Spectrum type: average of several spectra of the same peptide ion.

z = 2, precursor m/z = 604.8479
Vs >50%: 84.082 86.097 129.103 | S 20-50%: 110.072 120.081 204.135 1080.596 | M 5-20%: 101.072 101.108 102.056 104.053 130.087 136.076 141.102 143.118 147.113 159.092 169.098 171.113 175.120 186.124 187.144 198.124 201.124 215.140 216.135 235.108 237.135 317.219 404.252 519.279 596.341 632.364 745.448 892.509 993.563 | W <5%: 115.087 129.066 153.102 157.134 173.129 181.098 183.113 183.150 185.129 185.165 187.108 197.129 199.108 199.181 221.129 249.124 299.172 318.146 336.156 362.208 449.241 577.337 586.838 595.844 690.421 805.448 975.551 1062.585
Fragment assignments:
84.08 → immonium K-NH3
86.10 → immonium L/I
101.11 → a1
120.08 → immonium F
129.10 → y1-H2O
130.09 → y1-NH3
143.12 → internal LG-CO
147.11 → y1
171.11 → internal LG
173.13 → internal SL-CO
183.11 → internal SL-H2O
186.12 → y2-H2O
187.11 → y2-NH3
198.12 → b2-H2O
199.11 → b2-NH3
201.12 → internal SL
204.14 → y2
216.14 → b2
221.13 → internal TF-CO
249.12 → internal TF
299.17 → b3-H2O
317.22 → y3
318.15 → internal STF-H2O
336.16 → internal STF
362.21 → internal TFL
404.25 → y4
449.24 → internal STFL
519.28 → y5
577.34 → b5
595.84 → p-H2O^2
596.34 → p-NH3^2
632.36 → y6
690.42 → b6
745.45 → y7
805.45 → b7
975.55 → y9-H2O
993.56 → y9
1062.59 → b10
1080.60 → y10
First choice: KSTFLLDSLGK, 0.99
Modified residues: none | Elemental formula: C55H93N13O17 | Monoisotopic mass: 1207.6812 Da | Intensity explained: 77% | Bond coverage: 9 of 10 | Taxon: Escherichia coli | Order not fixed by the main ion series: T3-F4

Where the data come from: Source species: Escherichia coli. Fragmentation by HCD.